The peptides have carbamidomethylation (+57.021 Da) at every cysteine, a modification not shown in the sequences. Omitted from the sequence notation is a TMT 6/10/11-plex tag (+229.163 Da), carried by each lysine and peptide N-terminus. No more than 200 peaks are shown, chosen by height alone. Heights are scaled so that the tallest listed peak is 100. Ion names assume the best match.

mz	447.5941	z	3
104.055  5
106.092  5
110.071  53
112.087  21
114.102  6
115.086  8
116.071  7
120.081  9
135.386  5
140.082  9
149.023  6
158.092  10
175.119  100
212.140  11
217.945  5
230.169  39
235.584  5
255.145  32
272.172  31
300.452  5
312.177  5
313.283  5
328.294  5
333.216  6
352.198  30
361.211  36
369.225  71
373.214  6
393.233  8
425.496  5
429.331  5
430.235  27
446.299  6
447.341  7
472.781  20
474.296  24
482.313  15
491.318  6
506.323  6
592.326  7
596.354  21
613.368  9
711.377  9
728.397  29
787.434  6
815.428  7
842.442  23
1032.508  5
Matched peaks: 175.119 y(1) +R; 272.172 y(2) +P; 369.225 y(3) +P; 482.313 y(4) +L; 596.354 y(5) +N; 711.377 y(6) +D; 361.211 b(1) +M; 474.296 b(2) +I; 373.214 b(4)^2+ +RD; 430.235 b(5)^2+ +N; 158.092 y(1)-NH3; 255.145 y(2)-NH3; 352.198 y(3)-NH3; 613.368 b(3)-NH3; 728.397 b(4)-NH3; 842.442 b(5)-NH3; 333.216 a(1); 104.055 Imm-M; 112.087 Imm-R-NH3; 230.169 cleaved tag
Sequence: MIRDNLPPR
Match probability: 99%
Modifications: only the fixed ones; Elemental formula: C55[13C]4H102N17[15N]O15S; Monoisotopic mass: 1339.7597 Da; Mass error: +0.6 ppm; Intensity explained: 70%; Backbone bonds with an ion: 8 of 8; Protein: Serine/threonine-protein kinase PAK 4 (PAK4, O96013); Location: 526-534; Observed mass: 1339.760 Da

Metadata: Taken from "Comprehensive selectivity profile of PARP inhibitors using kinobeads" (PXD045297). In terms of species, the sample is from Homo sapiens. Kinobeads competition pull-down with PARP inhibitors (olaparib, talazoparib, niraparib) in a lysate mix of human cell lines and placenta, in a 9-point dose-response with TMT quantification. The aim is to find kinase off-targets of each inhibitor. The peptides result from digestion with trypsin.